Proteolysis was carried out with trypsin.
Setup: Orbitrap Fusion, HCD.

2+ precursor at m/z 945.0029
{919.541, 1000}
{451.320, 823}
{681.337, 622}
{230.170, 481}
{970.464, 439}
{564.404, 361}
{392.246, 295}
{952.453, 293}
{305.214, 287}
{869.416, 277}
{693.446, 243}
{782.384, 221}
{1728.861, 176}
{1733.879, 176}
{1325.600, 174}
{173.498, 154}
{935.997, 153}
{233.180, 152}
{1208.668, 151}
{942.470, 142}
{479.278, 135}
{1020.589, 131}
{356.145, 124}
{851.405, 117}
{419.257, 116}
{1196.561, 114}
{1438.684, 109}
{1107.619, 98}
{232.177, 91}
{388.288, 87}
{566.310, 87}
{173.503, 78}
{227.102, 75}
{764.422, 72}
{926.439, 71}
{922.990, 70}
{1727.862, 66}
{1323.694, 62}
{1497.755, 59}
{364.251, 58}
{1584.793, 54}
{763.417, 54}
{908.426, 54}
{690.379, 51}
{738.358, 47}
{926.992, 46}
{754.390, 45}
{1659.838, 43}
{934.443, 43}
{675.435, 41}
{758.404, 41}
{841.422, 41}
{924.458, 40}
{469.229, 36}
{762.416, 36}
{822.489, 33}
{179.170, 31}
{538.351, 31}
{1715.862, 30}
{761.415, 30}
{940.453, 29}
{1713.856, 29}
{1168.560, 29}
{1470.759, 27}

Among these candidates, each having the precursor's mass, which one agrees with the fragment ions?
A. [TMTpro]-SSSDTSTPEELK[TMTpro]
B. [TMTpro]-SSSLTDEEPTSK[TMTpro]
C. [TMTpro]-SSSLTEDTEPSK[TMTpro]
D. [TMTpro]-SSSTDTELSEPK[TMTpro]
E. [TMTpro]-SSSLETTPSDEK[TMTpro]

Answer A: [TMTpro]-SSSDTSTPEELK[TMTpro].

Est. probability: 99%
Annotated peaks:
227.102	internal PE
305.214	whole tag
356.145	internal PEE
364.251	a1
392.246	b1
451.320	y1
469.229	internal PEEL
479.278	b2
564.404	y2
566.310	b3
675.435	y3-H2O
681.337	b4
693.446	y3
754.390	a5
782.384	b5
822.489	y4
841.422	a6
851.405	b6-H2O
869.416	b6
919.541	y5
935.997	parent-H2O(2+)
942.470	a7
952.453	b7-H2O
970.464	b7
1020.589	y6
1107.619	y7
1168.560	a9
1196.561	b9
1208.668	y8
1323.694	y9
1325.600	b10
1438.684	b11
1497.755	y11